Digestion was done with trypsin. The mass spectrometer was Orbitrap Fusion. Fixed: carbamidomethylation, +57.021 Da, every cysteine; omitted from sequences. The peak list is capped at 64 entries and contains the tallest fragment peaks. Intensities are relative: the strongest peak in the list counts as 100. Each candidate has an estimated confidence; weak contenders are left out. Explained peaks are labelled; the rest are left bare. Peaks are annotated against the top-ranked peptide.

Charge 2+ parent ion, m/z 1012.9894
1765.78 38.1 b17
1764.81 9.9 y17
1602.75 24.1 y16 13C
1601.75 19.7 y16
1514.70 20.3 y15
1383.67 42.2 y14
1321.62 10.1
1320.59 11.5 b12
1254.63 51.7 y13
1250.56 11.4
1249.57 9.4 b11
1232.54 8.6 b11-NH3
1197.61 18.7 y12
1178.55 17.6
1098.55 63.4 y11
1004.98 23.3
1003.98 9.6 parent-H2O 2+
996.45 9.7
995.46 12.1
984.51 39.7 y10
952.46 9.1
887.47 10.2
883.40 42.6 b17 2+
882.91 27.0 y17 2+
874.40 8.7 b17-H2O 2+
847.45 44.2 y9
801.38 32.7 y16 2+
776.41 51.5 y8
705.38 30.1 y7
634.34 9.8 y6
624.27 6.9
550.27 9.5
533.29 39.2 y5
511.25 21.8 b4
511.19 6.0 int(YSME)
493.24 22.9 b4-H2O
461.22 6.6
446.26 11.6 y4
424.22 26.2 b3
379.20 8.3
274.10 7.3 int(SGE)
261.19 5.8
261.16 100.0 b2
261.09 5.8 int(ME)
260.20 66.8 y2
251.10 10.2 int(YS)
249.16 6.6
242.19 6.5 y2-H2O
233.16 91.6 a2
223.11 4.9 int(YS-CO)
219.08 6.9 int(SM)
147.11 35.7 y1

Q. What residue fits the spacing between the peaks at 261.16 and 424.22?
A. The gap equals 163.06 and corresponds to tyrosine (Y), which has a residue mass of 163.06.

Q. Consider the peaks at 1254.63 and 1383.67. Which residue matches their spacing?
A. Taking the difference yields 129.04, in agreement with glutamate (E), residue mass 129.04.

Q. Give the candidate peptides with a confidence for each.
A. FLYSMEGVNHAAATSGEIK - 0.99

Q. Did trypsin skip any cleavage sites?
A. It has none.

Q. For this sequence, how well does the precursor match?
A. Referenced to the computed m/z of 1012.9909, the error is -1.5 ppm.